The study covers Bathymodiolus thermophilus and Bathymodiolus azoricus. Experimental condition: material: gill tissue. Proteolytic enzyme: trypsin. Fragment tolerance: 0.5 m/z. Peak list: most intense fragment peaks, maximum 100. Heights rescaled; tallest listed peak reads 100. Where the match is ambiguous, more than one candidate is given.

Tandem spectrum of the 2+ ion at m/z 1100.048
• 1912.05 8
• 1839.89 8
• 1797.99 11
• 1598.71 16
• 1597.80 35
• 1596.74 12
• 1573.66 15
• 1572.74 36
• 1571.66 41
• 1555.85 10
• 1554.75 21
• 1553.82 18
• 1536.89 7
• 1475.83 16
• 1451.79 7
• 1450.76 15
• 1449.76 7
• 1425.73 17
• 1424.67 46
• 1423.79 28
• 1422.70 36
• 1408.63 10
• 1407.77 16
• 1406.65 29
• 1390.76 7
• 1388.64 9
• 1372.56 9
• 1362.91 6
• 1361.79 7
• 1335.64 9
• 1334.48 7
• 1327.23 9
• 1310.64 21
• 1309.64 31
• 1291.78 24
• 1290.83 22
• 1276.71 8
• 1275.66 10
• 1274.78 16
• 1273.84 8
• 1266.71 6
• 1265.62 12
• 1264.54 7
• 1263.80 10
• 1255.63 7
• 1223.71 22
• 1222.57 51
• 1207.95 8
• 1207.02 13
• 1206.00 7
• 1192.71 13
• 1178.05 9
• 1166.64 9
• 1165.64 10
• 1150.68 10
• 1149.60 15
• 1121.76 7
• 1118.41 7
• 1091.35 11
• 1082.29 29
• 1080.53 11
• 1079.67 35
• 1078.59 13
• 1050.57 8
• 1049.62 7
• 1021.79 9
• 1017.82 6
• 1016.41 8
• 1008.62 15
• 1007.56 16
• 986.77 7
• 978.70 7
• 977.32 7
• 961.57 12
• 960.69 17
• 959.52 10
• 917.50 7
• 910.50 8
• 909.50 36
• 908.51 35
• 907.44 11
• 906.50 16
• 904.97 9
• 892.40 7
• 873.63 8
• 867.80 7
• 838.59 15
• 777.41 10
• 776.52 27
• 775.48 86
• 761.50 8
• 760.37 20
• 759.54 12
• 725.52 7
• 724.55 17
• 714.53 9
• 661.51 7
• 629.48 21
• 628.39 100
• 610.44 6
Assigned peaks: 724.55 [y_6], 908.51 [y_8 +AL], 1078.59 [y_10 +GI], 1149.60 [y_11 +A], 1264.54 [y_12 +N(deam)], 1335.64 [y_13 +A], 1450.76 [y_14 +D], 1597.80 [y_15 +F], 1797.99 [y_17 +SI], 978.70 [y_19++ +AS], 1050.57 [b_11], 1121.76 [b_12 +A], 1291.78 [b_14 +GI], 1475.83 [b_16 +AL], 917.50 [b_10-H2O], 1091.35 [prec-H2O++], 725.52 [y_6 M+1], 1150.68 [y_11 M+1], 1451.79 [y_14 M+1], 1598.71 [y_15 M+1]
Candidate peptides: {"GVSASSIFDAN(deam)AGIALDDTFVK": 0.95}
Mods: deamidation on N11
Chemical formula: C97H151N23O35
Calculated mass: 2198.0743 Da
Share of listed intensity explained: 17%